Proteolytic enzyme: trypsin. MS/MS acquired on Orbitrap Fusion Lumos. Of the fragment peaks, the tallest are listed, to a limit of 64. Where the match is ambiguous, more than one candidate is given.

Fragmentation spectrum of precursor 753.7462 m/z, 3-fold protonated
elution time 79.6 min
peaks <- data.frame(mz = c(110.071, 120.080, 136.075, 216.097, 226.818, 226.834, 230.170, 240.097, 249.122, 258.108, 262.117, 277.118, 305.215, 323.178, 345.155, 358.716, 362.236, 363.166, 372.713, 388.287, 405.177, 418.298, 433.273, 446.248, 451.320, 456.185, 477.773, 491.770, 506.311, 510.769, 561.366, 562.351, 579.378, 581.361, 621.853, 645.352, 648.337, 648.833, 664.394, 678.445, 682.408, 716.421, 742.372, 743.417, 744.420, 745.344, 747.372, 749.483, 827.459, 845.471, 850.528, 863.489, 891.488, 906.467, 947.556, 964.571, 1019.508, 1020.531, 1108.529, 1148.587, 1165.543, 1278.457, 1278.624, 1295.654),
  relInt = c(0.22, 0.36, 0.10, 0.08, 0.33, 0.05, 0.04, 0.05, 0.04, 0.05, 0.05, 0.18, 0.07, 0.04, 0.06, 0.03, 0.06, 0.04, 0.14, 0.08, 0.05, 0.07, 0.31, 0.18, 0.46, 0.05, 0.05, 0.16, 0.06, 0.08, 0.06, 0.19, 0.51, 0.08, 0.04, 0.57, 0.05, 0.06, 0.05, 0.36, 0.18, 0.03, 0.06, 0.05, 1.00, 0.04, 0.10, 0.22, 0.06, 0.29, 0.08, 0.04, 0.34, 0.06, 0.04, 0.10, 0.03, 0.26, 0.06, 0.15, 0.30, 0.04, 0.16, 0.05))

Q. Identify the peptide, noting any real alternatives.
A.
1. [TMTpro]-GAPDVFEQFNTAVQK[TMTpro] - 0.99

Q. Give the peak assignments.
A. b5 (744.42) | b4 (645.35) | y2 (579.38) | y1 (451.32) | y3 (678.45) | imm F (120.08) | b6 (891.49) | b2 (433.27) | b7 (1020.53) | y4 (749.48) | y2-NH3 (562.35) | int. FE (277.12) | b9-NH3 (1278.62) | b8 (1148.59) | y6 (964.57) | y5 (850.53) | int. NT (216.10) | intact tag (305.22) | y2-H2O (561.37) | int. FNT-H2O (345.16) | b1 (362.24) | int. EQ (258.11) | int. EQ-H2O (240.10) | int. FEQ (405.18) | int. FN (262.12) | b9 (1295.65) | a6 (863.49) | int. FNT (363.17) | int. FE-CO (249.12) | a5 (716.42)
Apparently also in the isolation window: [TMTpro]-LYTYHLGSDEAAEALFR (3+), giving y4 (506.31) | b2 (581.36) | b3 (682.41) | b4 (845.47) | y8 (906.47) | y10 (1108.53) | y11 (1165.54)